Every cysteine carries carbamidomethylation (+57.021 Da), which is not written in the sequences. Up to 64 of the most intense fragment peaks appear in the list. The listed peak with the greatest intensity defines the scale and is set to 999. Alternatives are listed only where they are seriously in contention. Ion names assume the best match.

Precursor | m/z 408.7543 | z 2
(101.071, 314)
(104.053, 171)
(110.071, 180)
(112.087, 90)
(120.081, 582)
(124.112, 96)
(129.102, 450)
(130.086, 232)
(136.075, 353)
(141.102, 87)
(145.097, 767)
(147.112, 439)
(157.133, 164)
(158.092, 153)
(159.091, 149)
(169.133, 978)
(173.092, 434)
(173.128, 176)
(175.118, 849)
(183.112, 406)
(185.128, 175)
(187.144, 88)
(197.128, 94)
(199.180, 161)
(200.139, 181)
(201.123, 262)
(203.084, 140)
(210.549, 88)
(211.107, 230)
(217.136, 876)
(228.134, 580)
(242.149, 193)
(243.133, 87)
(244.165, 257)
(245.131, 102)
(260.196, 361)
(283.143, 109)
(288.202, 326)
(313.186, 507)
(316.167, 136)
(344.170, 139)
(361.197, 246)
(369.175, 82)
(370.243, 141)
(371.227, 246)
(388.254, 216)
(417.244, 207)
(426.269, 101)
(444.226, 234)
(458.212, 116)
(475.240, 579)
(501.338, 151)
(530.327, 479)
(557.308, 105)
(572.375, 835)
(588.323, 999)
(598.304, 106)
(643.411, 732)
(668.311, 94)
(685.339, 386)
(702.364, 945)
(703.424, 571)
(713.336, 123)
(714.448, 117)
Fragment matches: a2 at 217.136, y5 at 572.375, internal AIQ at 313.186, y1-H2O at 129.102, y1 at 147.112, y2 at 260.196, imm(Q) at 101.071, y3-NH3 at 371.227, internal MAIQ at 444.226, y1-NH3 at 130.086, y3 at 388.254, imm(M) at 104.053, y4 at 501.338, y3-H2O at 370.243, b3 at 316.167, b5 at 557.308, b2 at 245.131, internal AIQL at 426.269
Peptide call: IMAIQLK
Match probability: 0.99
PTMs: none
Chemical formula: C37H69N9O9S
Mass error: +0.2 ppm
Bonds covered: 5 of 6
Protein match: ubiquitinyl hydrolase 1 (LOC116286800, A0A6P8H1G3)
Position in protein: 1800-1806
Precursor neutral mass: 815.494 Da
Residues whose order the peaks leave open: I1-M2

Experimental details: The sample was taken from Actinia fragacea. The sample: material: nematocysts; extract: SDT buffer protein extract, trypsin digest. Proteins were cut into peptides with trypsin. MS/MS acquired on Q Exactive HF.